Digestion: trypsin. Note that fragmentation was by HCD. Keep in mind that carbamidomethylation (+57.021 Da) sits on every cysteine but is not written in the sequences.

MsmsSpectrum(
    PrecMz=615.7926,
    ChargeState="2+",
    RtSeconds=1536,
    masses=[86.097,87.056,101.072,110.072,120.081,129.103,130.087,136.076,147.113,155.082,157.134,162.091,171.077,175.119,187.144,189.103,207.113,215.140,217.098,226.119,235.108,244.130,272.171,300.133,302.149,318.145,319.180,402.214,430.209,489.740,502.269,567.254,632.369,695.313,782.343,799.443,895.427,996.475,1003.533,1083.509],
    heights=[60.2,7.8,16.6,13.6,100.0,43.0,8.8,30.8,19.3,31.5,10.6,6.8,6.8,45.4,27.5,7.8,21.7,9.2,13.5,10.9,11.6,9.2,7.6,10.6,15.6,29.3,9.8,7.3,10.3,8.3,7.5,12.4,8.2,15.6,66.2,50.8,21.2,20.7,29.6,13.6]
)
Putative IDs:
- FSTLSQNYDR 99%
Modifications: none
Monoisotopic mass: 1229.5677 Da
Precursor error: +2.4 ppm
Backbone bonds with an ion: 7 of 9
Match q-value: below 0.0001
Peak labels: 175.12 = y1, 567.25 = y4, 695.31 = y5, 782.34 = y6, 895.43 = y7, 996.48 = y8, 1083.51 = y9, 235.11 = b2, 489.74 = y8-H2O^2, 217.10 = b2-H2O, 318.15 = b3-H2O, 207.11 = a2, 187.14 = int(TL-CO), 215.14 = int(TL), 86.10 = Imm-L/I, 87.06 = Imm-N, 101.07 = Imm-Q, 120.08 = Imm-F, 136.08 = Imm-Y